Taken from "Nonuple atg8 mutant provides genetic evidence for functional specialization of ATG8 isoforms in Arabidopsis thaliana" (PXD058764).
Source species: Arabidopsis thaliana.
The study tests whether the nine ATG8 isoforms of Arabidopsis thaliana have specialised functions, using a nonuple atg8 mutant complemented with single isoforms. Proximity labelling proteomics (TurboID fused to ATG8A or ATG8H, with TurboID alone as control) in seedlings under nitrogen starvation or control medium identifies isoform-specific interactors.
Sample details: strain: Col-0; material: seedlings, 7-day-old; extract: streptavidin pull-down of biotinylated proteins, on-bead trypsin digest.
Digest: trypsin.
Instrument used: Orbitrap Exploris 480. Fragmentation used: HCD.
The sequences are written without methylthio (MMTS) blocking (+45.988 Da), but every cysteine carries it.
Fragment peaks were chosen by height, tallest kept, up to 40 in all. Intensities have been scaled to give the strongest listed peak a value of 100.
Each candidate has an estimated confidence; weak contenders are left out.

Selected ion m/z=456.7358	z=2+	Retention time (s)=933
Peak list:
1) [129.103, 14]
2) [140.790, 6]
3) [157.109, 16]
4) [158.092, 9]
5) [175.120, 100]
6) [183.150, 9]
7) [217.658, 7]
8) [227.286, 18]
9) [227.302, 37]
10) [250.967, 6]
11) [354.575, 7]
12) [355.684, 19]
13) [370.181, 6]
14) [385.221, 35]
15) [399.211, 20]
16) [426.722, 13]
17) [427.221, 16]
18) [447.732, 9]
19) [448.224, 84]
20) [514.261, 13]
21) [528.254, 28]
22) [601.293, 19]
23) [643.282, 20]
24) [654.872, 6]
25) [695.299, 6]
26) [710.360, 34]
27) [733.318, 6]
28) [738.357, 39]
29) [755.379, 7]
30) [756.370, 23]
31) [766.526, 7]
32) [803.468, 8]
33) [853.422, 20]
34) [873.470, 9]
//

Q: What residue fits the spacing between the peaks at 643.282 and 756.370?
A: The spacing comes out at 113.088. That corresponds to leucine or isoleucine (L/I), residue mass 113.084.

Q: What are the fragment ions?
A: 175.12 (y1+); 399.21 (y3+); 528.25 (y4+); 643.28 (y5+); 756.37 (y6+); 385.22 (b3+); 514.26 (b4+); 601.29 (b5+); 738.36 (b6+); 157.11 (y1-H2O+); 158.09 (y1-NH3+); 710.36 (a6+); 447.73 (parent-H2O++); 448.22 (parent-NH3++)

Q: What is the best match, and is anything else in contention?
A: RLDESHR, 99%

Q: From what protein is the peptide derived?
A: non-specific serine/threonine protein kinase (AT9943_LOCUS602, A0A7G2DRX0), residues 37 to 43; it is shared, with other genes numbering 2.

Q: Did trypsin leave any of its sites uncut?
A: 1: after R1.

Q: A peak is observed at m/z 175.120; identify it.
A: m/z 175.120 represents y1+, namely the last residue (R), charge 1+.

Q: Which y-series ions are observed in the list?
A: y1, y3, y4, y5 and y6.